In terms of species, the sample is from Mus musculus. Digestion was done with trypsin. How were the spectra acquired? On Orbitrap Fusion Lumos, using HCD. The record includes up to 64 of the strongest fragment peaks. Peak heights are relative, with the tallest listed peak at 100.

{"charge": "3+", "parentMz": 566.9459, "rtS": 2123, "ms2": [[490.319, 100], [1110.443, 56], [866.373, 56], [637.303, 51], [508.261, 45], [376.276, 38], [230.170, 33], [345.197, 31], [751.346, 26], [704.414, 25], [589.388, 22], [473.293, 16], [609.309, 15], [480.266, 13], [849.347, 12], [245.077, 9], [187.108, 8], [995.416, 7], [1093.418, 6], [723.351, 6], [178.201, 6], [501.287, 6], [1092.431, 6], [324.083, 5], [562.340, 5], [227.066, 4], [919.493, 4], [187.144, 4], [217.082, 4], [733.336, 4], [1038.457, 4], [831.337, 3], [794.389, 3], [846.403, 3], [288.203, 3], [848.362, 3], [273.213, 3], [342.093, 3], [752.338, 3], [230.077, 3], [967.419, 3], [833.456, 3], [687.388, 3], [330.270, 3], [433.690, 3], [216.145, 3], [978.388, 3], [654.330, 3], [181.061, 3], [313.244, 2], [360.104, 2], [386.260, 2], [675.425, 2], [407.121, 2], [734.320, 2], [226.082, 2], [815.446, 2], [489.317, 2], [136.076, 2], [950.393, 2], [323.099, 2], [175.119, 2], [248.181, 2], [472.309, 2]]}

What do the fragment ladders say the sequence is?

For precursor m/z 566.9459 and charge 3+: neutral mass 1697.816 Da.

y ions in order from the C-terminus, measured from water plus a proton (19.018):
y1 376.276: +357.258 = K(+229.16)
y2 490.319: +114.043 = N
y3 589.388: +99.069 = V
y4 704.414: +115.026 = D
y5 833.456: +129.042 = E
From the last y ion to the intact peptide (MH+): 865.37 = residues not identified by this step

b series, N-terminal residue first, counted from a proton (1.007):
b1 345.197: +344.190 = D with the terminal +229.16
b2 508.261: +163.064 = Y
b3 637.303: +129.042 = E
b4 751.346: +114.043 = N
b5 866.373: +115.027 = D
b6 995.416: +129.043 = E
b7 1110.443: +115.027 = D
Step from the last b ion to MH+ less water: 570.37 = residues not identified by this step

With a calculated mass of 1697.815 Da, [+229.1629]-DYENDEDVNK[+229.1629] is the matched peptide.

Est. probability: 99%
Ion assignments: 376.276 -> y_1 | 490.319 -> y_2 | 589.388 -> y_3 | 704.414 -> y_4 | 833.456 -> y_5 | 345.197 -> b_1 | 508.261 -> b_2 | 637.303 -> b_3 | 751.346 -> b_4 | 866.373 -> b_5 | 995.416 -> b_6 | 1110.443 -> b_7 | 472.309 -> y_2-H2O | 473.293 -> y_2-NH3 | 687.388 -> y_4-NH3 | 815.446 -> y_5-H2O | 733.336 -> b_4-H2O | 734.320 -> b_4-NH3 | 848.362 -> b_5-H2O | 849.347 -> b_5-NH3 | 978.388 -> b_6-NH3 | 1092.431 -> b_7-H2O | 1093.418 -> b_7-NH3 | 480.266 -> a_2 | 609.309 -> a_3 | 723.351 -> a_4 | 967.419 -> a_6 | 217.082 -> internal DE-CO | 227.066 -> internal DE-H2O | 230.077 -> internal ND | 245.077 -> internal DE | 342.093 -> internal DED-H2O | 360.104 -> internal DED | 136.076 -> imm(Y) | 230.170 -> cleaved tag